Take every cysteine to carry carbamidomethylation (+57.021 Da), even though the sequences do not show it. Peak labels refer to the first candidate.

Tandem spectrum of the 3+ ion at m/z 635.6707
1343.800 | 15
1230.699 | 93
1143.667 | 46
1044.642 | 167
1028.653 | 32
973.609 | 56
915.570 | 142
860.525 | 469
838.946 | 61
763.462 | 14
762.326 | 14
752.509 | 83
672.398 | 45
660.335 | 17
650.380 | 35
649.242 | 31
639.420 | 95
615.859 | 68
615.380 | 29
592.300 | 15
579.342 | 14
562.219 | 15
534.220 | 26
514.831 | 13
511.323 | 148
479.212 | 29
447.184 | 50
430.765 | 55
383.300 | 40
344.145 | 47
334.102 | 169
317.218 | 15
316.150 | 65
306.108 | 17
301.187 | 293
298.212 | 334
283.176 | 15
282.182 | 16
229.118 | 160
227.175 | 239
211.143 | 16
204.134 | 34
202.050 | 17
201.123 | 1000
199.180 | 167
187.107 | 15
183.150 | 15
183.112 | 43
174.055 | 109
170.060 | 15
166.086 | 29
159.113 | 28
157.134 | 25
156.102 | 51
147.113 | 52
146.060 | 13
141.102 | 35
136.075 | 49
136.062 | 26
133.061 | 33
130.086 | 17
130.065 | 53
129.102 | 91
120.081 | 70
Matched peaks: 147.113 y1, 204.134 y2, 301.187 y3, 511.323 y5, 639.420 y6, 752.509 y7, 915.570 y8, 1028.653 y9, 514.831 y9^2+, 1143.667 y10, 1230.699 y11, 615.859 y11^2+, 1343.800 y12, 672.398 y12^2+, 838.946 y14^2+, 229.118 b2, 344.145 b3, 562.219 b4, 762.326 b6, 129.102 y1-H2O, 130.086 y1-NH3, 187.107 y2-NH3, 283.176 y3-H2O, 201.123 a2, 316.150 a3, 534.220 a4, 183.150 int PL-CO, 211.143 int PL, 306.108 int DW[+31.9898]-CO, 334.102 int DW[+31.9898], 447.184 int IDW[+31.9898], 479.212 int SDIY, 136.075 imm(Y)
Hits:
  DIDW[+31.9898]LSDIYLKPLPGK, probability 90%
Chemical formula: C89H137N19O27; Monoisotopic mass: 1903.9931 Da; Precursor mass error: -1.5 ppm; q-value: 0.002; Measured neutral mass: 1903.990 Da; Stretches of unproven order: D1-I2, P12-L13

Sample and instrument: Peptides were generated by digestion with trypsin. Precursor fragmentation: HCD.